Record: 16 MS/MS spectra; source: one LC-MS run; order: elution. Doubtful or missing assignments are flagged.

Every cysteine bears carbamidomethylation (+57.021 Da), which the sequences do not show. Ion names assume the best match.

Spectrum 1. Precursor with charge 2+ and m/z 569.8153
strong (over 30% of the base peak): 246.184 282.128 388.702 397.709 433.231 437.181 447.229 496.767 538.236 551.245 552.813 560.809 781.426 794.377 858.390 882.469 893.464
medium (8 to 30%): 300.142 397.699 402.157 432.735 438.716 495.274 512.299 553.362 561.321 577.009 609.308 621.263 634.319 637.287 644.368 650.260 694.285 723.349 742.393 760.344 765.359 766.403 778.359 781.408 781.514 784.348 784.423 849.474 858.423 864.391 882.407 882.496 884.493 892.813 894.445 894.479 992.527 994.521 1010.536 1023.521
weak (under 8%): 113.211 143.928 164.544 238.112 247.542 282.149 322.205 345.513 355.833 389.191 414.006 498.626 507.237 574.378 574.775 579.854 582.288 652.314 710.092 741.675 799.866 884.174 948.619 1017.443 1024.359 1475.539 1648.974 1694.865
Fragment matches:
| m/z | ion |
|---|---|
| 246.184 | y2 |
| 644.368 | y6 |
| 781.426 | y7 |
| 882.469 | y8 |
| 1010.536 | y9 |
| 495.274 | b4 |
| 609.308 | b5 |
| 723.349 | b6 |
| 794.377 | b7 |
| 397.699 | b7++ |
| 893.464 | b8 |
| 447.229 | b8++ |
| 992.527 | b9 |
| 496.767 | b9++ |
| 432.735 | y8-H2O++ |
| 433.231 | y8-NH3++ |
| 389.191 | b7-NH3++ |
| 438.716 | b8-NH3++ |
| 560.809 | prec-H2O++ |
Proposed sequence: KQTHNNAVVK
ID confidence: near certain, 99%
Elemental formula: C48H83N17O15; Bond coverage: 9 of 9; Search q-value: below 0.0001

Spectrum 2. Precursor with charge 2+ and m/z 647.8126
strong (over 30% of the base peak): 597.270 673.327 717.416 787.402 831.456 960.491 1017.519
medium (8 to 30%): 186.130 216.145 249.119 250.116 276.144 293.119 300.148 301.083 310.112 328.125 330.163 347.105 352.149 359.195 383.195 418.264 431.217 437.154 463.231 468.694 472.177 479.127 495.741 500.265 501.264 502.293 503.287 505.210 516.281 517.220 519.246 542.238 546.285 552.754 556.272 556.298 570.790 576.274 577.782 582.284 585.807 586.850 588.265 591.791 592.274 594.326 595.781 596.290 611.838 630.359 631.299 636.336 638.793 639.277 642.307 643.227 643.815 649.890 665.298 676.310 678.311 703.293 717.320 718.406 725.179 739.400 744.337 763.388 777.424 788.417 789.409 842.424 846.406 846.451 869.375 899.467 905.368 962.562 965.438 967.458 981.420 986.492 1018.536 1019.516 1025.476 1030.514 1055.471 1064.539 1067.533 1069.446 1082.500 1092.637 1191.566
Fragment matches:
| m/z | ion |
|---|---|
| 418.264 | y4 |
| 717.416 | y7 |
| 831.456 | y8 |
| 960.491 | y9 |
| 1017.519 | y10 |
| 500.265 | y10-H2O++ |
| 582.284 | y11-NH3++ |
| 250.116 | a2 |
Proposed sequence: NYGENADLSLAK
ID confidence: very likely, 90%
Elemental formula: C55H87N15O21; Bond coverage: 5 of 11; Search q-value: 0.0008

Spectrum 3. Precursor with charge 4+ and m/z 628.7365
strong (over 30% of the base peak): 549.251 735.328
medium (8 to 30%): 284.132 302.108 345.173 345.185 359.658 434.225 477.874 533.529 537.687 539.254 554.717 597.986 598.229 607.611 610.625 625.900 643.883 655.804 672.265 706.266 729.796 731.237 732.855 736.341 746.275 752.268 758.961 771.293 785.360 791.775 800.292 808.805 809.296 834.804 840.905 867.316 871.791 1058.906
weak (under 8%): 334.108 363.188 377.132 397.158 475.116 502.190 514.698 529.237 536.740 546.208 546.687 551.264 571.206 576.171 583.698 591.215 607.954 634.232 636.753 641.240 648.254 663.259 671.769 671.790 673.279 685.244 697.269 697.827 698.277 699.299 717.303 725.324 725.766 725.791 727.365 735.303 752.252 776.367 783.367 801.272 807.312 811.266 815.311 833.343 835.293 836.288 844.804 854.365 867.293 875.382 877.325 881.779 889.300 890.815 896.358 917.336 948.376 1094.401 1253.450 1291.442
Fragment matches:
| m/z | ion |
|---|---|
| 363.188 | y3 |
| 434.225 | y4 |
| 549.251 | y5 |
| 735.328 | y6 |
| 771.293 | y12++ |
| 554.717 | b9++ |
| 671.769 | b11++ |
| 809.296 | b13++ |
| 345.173 | y3-H2O |
| 359.658 | y6-NH3++ |
| 752.268 | b6-NH3 |
| 546.208 | b9-NH3++ |
| 663.259 | b11-NH3++ |
| 800.292 | b13-H2O++ |
| 502.190 | internal WDAE |
Proposed sequence: QHMENEMAHYACDCWDAESK
ID confidence: very likely, 90%
Elemental formula: C102H146N30O37S4; Bond coverage: 8 of 19; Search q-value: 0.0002

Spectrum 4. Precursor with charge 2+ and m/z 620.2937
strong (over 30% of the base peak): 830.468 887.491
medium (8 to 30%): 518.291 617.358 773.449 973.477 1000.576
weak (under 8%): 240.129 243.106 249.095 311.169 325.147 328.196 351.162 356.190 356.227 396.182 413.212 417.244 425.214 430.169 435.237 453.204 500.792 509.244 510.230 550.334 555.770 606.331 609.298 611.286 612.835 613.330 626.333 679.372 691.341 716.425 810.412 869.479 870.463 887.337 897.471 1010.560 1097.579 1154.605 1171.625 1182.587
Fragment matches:
| m/z | ion |
|---|---|
| 550.334 | y4 |
| 679.372 | y5 |
| 810.412 | y6 |
| 973.477 | y7 |
| 555.770 | y8++ |
| 430.169 | b3 |
| 249.095 | b2-H2O |
| 611.286 | prec-H2O++ |
Proposed sequence: EHYMELVYR
ID confidence: very likely, 90%
Elemental formula: C56H82N14O16S; Bond coverage: 5 of 8; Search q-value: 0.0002

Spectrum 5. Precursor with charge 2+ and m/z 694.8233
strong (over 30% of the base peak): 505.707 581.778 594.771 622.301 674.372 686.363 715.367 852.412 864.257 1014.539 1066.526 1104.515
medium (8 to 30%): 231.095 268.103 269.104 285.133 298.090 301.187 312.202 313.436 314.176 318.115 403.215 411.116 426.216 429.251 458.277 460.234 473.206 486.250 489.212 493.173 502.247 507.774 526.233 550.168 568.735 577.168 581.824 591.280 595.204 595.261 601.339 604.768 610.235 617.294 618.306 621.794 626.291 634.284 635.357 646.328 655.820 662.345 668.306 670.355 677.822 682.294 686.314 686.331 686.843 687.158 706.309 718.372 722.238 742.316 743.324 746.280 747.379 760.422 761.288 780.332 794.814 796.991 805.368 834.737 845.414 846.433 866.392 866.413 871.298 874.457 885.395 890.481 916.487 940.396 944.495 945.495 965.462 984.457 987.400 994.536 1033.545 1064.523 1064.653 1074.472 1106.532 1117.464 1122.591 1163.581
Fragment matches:
| m/z | ion |
|---|---|
| 646.328 | y5 |
| 944.495 | y8 |
| 1104.515 | y9 |
| 285.133 | b2 |
| 743.324 | b6 |
| 686.314 | prec-NH3++ |
| 945.495 | y8 isotope |
Proposed sequence: FHCANLTSWPR
ID confidence: very likely, 90%
Elemental formula: C62H89N19O16S; Bond coverage: 3 of 10; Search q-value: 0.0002

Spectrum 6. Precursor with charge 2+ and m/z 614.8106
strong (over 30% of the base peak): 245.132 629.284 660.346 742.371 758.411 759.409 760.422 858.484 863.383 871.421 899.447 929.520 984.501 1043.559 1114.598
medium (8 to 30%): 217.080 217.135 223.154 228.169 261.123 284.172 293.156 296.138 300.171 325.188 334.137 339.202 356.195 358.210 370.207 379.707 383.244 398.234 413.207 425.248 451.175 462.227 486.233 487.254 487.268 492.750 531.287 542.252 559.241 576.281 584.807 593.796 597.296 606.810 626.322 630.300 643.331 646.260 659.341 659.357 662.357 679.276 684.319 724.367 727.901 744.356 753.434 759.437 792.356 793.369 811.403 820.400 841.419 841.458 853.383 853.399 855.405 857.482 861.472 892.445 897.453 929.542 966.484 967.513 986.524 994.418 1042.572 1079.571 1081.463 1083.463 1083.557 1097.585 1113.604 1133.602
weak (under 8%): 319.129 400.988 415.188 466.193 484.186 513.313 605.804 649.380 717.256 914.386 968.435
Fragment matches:
| m/z | ion |
|---|---|
| 284.172 | y2 |
| 413.207 | y3 |
| 542.252 | y4 |
| 629.284 | y5 |
| 742.371 | y6 |
| 871.421 | y7 |
| 984.501 | y8 |
| 492.750 | y8++ |
| 1097.585 | y9 |
| 245.132 | b2 |
| 358.210 | b3 |
| 487.254 | b4 |
| 724.367 | y6-H2O |
| 853.399 | y7-H2O |
| 966.484 | y8-H2O |
| 1079.571 | y9-H2O |
| 217.135 | a2 |
| 605.804 | prec-H2O++ |
Proposed sequence: MLLELSEEHK
ID confidence: near certain, 99%
Elemental formula: C53H89N13O18S; Bond coverage: 8 of 9; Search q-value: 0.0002
Probable co-eluting peptide: IANAVVQNLER (2+), giving b4 370.207, y4 531.287, y5 659.341, y6 758.411, y7 857.482, y10 1113.604

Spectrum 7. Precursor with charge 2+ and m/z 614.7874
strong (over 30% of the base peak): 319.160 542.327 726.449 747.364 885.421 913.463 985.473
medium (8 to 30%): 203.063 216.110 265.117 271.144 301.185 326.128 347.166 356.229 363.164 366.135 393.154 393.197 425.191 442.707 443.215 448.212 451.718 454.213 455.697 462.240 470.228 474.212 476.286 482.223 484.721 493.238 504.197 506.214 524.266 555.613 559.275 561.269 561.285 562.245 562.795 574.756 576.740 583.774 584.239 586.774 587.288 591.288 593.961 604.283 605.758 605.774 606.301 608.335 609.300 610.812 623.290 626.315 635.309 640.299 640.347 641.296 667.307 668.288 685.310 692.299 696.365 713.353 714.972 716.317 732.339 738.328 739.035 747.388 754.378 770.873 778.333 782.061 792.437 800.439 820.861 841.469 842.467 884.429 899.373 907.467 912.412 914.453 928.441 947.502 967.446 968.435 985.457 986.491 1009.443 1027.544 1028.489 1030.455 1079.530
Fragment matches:
| m/z | ion |
|---|---|
| 319.160 | y3 |
| 448.212 | y4 |
| 561.285 | y5 |
| 747.364 | y6 |
| 884.429 | y7 |
| 985.473 | y8 |
| 493.238 | y8++ |
| 482.223 | b4 |
| 668.288 | b5 |
| 967.446 | b8 |
| 968.435 | y8-NH3 |
| 484.721 | y8-NH3++ |
| 216.110 | a2 |
| 640.299 | a5 |
| 605.774 | prec-H2O++ |
| 425.191 | internal WTH |
Proposed sequence: GWTHWIEGDK
ID confidence: near certain, 99%
Elemental formula: C57H77N15O16; Bond coverage: 7 of 9; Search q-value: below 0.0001

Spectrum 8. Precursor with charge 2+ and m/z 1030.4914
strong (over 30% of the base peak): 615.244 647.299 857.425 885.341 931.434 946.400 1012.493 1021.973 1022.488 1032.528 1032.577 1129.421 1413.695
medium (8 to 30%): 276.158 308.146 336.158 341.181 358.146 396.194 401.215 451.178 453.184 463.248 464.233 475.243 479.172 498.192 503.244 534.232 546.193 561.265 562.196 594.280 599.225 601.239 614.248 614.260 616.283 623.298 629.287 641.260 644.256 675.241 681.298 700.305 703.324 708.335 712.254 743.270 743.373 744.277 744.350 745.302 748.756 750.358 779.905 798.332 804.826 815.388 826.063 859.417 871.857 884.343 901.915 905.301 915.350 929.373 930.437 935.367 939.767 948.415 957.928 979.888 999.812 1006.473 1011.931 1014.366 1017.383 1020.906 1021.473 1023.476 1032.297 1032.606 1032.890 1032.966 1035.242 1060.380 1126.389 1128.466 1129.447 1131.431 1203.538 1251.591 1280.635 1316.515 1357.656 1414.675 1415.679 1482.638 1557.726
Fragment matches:
| m/z | ion |
|---|---|
| 276.158 | y2 |
| 647.299 | y5 |
| 744.350 | y6 |
| 1357.656 | y11 |
| 743.373 | y12++ |
| 703.324 | b6 |
| 946.400 | b8 |
| 1413.695 | b12 |
| 629.287 | y5-H2O |
| 929.373 | b8-NH3 |
| 1021.473 | prec-H2O++ |
| 1021.973 | prec-NH3++ |
Proposed sequence: DEKTTQDQLEKPQNEEK
ID confidence: very likely, 90%
Elemental formula: C84H138N24O36; Bond coverage: 6 of 16; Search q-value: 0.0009

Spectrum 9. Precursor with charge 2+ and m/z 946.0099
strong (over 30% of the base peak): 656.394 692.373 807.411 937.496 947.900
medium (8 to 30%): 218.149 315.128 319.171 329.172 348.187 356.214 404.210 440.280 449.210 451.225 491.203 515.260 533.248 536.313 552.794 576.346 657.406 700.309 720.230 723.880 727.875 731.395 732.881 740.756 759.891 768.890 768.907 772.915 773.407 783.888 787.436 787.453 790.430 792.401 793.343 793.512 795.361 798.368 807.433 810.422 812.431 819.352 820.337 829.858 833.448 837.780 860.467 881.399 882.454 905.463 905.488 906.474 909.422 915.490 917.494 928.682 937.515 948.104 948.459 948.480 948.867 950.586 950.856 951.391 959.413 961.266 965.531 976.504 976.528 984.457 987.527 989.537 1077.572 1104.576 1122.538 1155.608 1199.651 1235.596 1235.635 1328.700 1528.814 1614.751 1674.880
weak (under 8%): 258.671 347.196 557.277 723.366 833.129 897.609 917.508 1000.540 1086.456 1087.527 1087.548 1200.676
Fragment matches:
| m/z | ion |
|---|---|
| 218.149 | y2 |
| 347.196 | y3 |
| 656.394 | y6 |
| 787.436 | y7 |
| 915.490 | y8 |
| 1199.651 | y11 |
| 732.881 | y13++ |
| 356.214 | b3 |
| 692.373 | b6 |
| 905.488 | b8 |
| 976.528 | b9 |
| 1104.576 | b10 |
| 552.794 | b10++ |
| 1235.635 | b11 |
| 772.915 | b14++ |
| 723.880 | y13-H2O++ |
| 759.891 | y14-NH3++ |
| 1087.548 | b10-NH3 |
| 937.496 | prec-NH3++ |
Proposed sequence: ILEAHQNVAQMPLVEAK
ID confidence: near certain, 99%
Elemental formula: C83H139N23O25S; Bond coverage: 9 of 16; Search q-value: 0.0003

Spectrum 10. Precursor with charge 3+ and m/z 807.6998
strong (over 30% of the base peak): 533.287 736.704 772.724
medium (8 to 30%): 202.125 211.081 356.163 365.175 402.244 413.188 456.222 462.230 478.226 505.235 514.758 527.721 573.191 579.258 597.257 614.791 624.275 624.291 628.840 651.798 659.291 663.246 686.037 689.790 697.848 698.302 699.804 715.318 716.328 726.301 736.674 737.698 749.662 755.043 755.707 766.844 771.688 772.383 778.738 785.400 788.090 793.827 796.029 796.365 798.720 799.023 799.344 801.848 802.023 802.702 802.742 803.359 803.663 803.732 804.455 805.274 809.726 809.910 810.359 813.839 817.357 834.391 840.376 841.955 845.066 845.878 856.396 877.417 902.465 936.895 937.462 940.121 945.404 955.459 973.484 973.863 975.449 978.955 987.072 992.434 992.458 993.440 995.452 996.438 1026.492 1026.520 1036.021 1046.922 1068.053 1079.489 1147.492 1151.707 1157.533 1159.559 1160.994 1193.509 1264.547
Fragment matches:
| m/z | ion |
|---|---|
| 402.244 | y3 |
| 533.287 | y4 |
| 877.417 | y8 |
| 992.458 | y9 |
| 1079.489 | y10 |
| 1193.509 | y11 |
| 597.257 | y11++ |
| 1264.547 | y12 |
| 698.302 | y13++ |
| 856.396 | b7 |
| 955.459 | b8 |
| 478.226 | b8++ |
| 1026.492 | b9 |
| 1157.533 | b10 |
| 614.791 | b11++ |
| 715.318 | b13++ |
| 716.328 | y6-NH3 |
| 803.359 | y7-NH3 |
| 624.275 | y12-NH3++ |
| 689.790 | y13-NH3++ |
| 356.163 | b6-NH3++ |
| 937.462 | b8-H2O |
| 505.235 | b9-NH3++ |
| 802.023 | prec-NH3+++ |
Proposed sequence: HTVEFNQVAMANSDGSEAMLNR
ID confidence: very likely, 90%
Elemental formula: C99H157N31O36S2; Bond coverage: 10 of 21; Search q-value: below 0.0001

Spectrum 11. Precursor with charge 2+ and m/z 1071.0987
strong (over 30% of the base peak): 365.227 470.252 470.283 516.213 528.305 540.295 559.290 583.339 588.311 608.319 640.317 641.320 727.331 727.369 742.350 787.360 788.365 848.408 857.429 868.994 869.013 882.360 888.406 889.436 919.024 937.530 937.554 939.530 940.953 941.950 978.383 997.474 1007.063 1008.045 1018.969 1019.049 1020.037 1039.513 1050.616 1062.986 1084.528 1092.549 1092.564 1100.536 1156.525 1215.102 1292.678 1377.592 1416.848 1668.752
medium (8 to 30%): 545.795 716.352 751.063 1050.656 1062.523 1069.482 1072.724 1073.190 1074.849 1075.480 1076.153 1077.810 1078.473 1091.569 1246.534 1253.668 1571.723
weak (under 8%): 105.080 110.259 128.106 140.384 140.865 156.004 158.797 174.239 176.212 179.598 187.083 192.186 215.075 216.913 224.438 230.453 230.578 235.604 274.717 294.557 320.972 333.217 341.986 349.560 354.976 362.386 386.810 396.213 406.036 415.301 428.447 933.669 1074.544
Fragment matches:
| m/z | ion |
|---|---|
| 640.317 | y5 |
| 727.369 | y6 |
| 1091.569 | y10 |
| 470.252 | b5 |
| 583.339 | b6 |
| 937.554 | b9 |
| 1050.616 | b10 |
| 1074.544 | y10-NH3 |
Proposed sequence: VALEGLRPTIPPGISPHVCK
ID confidence: very likely, 90%
Elemental formula: C96H161N27O26S; Bond coverage: 6 of 19; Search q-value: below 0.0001

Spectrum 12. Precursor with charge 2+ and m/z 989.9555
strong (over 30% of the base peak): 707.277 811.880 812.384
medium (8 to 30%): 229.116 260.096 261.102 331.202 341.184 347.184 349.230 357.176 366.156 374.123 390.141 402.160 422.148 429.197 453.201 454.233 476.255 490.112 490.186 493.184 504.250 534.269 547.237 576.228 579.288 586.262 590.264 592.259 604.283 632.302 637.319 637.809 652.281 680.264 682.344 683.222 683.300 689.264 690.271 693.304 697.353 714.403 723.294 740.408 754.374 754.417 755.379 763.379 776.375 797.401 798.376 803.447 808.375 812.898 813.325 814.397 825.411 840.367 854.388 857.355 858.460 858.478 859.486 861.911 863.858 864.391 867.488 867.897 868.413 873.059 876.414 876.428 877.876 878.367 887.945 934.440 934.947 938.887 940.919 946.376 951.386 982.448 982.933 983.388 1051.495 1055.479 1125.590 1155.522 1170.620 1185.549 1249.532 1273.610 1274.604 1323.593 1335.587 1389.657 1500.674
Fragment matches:
| m/z | ion |
|---|---|
| 934.440 | y9 |
| 811.880 | y17++ |
| 229.116 | b2 |
| 357.176 | b3 |
| 454.233 | b4 |
| 697.353 | b7 |
| 754.374 | b8 |
| 825.411 | b9 |
| 604.283 | y12-H2O++ |
| 808.375 | b9-NH3 |
| 812.384 | y17++ isotope |
Proposed sequence: DLQPVGSGAYGAVCSAVDGR
ID confidence: very likely, 90%
Elemental formula: C82H131N25O30S; Bond coverage: 7 of 19; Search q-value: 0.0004
Probable co-eluting peptide: EEVAYDPEDETILEEAK (2+), giving b4 429.197, b5 592.259, y7 803.447, y11 1273.610

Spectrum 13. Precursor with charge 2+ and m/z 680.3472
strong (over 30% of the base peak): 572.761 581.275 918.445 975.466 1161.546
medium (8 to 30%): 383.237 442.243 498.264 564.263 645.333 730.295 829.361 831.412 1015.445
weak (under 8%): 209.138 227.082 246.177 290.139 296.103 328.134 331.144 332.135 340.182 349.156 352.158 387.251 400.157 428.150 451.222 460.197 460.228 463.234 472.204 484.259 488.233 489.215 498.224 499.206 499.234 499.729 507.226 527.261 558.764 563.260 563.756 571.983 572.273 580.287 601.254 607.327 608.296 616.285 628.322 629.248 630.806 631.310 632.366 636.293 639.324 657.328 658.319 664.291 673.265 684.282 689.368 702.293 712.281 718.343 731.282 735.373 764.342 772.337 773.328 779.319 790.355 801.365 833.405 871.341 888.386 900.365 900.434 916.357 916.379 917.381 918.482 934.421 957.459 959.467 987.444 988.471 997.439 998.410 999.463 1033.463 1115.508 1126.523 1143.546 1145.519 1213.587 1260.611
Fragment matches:
| m/z | ion |
|---|---|
| 246.177 | y2 |
| 383.237 | y3 |
| 498.264 | y4 |
| 645.333 | y5 |
| 831.412 | y6 |
| 918.445 | y7 |
| 975.466 | y8 |
| 488.233 | y8++ |
| 1161.546 | y9 |
| 581.275 | y9++ |
| 1260.611 | y10 |
| 630.806 | y10++ |
| 442.243 | b4 |
| 1213.587 | b10 |
| 900.434 | y7-H2O |
| 957.459 | y8-H2O |
| 1143.546 | y9-H2O |
| 572.273 | y9-H2O++ |
| 572.761 | y9-NH3++ |
| 352.158 | internal DHV |
| 400.157 | internal FDH |
Proposed sequence: VVWGSWFDHVK
ID confidence: near certain, 99%
Elemental formula: C67H90N16O15; Bond coverage: 10 of 10; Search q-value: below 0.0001

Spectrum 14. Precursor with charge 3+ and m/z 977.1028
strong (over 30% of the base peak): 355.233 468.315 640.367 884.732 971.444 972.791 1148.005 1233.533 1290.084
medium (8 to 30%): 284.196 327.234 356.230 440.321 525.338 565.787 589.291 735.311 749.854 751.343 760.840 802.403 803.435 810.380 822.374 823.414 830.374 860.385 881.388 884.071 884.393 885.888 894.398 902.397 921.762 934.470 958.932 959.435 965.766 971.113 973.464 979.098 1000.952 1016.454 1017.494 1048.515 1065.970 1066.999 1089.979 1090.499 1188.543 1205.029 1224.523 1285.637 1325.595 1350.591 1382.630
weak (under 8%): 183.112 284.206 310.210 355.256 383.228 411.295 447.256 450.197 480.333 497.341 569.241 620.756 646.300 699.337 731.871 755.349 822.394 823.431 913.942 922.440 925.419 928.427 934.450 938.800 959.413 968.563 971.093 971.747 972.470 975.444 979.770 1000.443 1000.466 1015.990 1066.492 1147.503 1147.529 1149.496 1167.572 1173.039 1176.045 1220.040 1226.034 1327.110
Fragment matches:
| m/z | ion |
|---|---|
| 822.374 | y7 |
| 760.840 | y13++ |
| 1016.454 | y17++ |
| 1220.040 | y20++ |
| 1350.591 | y22++ |
| 751.343 | b6 |
| 810.380 | b13++ |
| 1089.979 | b18++ |
| 1205.029 | b20++ |
| 881.388 | b7-NH3 |
| 971.113 | prec-H2O+++ |
| 971.444 | prec-H2O+++ isotope |
Proposed sequence: QTCTLFFSWHTPLACEQATECSVR
ID confidence: very likely, 90%
Elemental formula: C126H189N35O40S3; Bond coverage: 9 of 23; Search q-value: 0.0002

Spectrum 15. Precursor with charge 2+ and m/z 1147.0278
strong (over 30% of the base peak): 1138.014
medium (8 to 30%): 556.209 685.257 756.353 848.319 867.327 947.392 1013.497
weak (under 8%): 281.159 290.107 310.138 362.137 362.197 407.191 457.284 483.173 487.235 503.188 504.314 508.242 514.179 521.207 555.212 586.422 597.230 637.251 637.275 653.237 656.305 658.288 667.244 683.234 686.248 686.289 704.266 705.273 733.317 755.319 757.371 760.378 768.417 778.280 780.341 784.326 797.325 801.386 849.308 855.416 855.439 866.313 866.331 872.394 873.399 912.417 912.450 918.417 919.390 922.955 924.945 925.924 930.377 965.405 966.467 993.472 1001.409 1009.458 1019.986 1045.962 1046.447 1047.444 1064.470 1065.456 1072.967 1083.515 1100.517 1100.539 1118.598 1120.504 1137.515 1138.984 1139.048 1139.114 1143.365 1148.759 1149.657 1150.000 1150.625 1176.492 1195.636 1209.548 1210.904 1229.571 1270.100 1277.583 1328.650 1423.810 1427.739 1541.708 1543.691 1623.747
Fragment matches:
| m/z | ion |
|---|---|
| 1013.497 | y7 |
| 1100.517 | y8 |
| 1328.650 | y10 |
| 801.386 | y12++ |
| 965.405 | b7 |
| 1083.515 | y8-NH3 |
| 656.305 | y10-NH3++ |
| 947.392 | b7-H2O |
| 1176.492 | b9-NH3 |
| 1138.014 | prec-H2O++ |
Proposed sequence: RNEEYCLLDSSEIHWWR
ID confidence: toss-up, 50%
Lower-ranked matches: another sequence or form [toss-up, 50%]

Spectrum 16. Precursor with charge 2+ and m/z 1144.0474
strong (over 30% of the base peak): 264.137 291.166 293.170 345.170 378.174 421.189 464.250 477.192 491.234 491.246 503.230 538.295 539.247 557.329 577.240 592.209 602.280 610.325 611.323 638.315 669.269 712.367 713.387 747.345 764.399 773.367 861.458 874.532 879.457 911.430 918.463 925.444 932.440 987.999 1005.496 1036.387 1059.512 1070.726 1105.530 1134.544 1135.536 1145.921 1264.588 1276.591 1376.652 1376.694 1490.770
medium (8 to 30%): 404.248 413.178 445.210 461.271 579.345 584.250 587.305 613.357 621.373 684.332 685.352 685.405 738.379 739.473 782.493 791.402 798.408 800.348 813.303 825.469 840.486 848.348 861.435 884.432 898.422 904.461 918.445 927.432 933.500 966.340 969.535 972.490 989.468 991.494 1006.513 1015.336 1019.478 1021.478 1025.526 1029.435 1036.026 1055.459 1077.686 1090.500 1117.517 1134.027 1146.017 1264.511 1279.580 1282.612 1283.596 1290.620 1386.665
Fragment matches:
| m/z | ion |
|---|---|
| 291.166 | y3 |
| 404.248 | y4 |
| 461.271 | y5 |
| 918.463 | y9 |
| 1005.496 | y10 |
| 1134.544 | y11 |
| 1376.652 | y13 |
| 491.246 | b4 |
| 638.315 | b5 |
| 911.430 | b7 |
| 1282.612 | b10 |
| 773.367 | y8-NH3 |
| 1117.517 | y11-NH3 |
| 1006.513 | b8-H2O |
| 1264.588 | b10-H2O |
| 610.325 | a5 |
| 1135.536 | prec-NH3++ |
| 421.189 | internal IFC |
Proposed sequence: YVDIFCLLEESQNNTGLGSK
ID confidence: very likely, 90%
Elemental formula: C99H155N25O35S; Bond coverage: 9 of 19; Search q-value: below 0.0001

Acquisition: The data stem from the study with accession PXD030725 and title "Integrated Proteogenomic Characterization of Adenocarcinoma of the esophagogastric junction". Organism of origin: Homo sapiens. Digestion was done with trypsin. Mass spectrometer used: autoflex.